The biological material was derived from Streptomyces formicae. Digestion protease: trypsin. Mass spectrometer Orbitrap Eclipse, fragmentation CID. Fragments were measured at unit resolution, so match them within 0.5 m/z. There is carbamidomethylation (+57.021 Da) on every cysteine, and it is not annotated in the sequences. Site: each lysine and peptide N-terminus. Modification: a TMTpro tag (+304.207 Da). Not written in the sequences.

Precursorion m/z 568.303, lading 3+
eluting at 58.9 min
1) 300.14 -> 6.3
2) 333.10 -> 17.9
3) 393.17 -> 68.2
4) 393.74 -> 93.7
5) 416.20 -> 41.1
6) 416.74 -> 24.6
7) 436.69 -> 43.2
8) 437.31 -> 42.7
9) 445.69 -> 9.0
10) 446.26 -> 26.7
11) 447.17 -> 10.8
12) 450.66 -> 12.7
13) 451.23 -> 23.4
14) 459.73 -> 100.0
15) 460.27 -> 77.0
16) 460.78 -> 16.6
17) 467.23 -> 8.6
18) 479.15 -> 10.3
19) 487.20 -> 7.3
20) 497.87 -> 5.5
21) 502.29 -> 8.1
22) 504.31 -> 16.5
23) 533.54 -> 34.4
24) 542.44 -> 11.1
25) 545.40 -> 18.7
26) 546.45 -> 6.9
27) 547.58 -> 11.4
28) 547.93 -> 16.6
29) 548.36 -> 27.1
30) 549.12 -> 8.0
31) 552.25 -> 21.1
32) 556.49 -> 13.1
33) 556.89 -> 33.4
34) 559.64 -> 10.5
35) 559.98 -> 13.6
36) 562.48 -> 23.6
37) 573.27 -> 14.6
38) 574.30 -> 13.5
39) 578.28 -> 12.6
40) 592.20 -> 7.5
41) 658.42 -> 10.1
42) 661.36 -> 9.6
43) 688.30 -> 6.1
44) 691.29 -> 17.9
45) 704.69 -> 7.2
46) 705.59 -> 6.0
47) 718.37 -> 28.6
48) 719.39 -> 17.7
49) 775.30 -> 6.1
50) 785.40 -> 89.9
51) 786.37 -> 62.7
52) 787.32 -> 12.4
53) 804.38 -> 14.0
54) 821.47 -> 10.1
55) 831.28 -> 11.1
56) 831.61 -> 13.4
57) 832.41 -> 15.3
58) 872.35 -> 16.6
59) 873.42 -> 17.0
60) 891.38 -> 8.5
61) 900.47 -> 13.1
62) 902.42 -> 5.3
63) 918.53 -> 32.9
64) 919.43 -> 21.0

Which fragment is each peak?
* 393.17 = y7^2+
* 436.69 = y8^2+
* 459.73 = b6^2+
* 556.89 = b8-H2O^2+
* 562.48 = prec-H2O^3+
* 573.27 = y5
* 661.36 = b3
* 688.30 = y6
* 718.37 = b4
* 785.40 = y7
* 831.61 = b5
* 872.35 = y8
* 918.53 = b6
* 919.43 = b6 M+1

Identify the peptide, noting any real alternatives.
QLDGLSPDPEATR
Confidence: 99%

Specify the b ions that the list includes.
b3, b4, b5 and b6.

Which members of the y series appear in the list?
y5, y6, y7 and y8.

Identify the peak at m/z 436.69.
You are looking at y8^2+ at m/z 436.69, which corresponds to the last 8 residues (SPDPEATR), charge 2+.

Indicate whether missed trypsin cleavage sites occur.
No, none.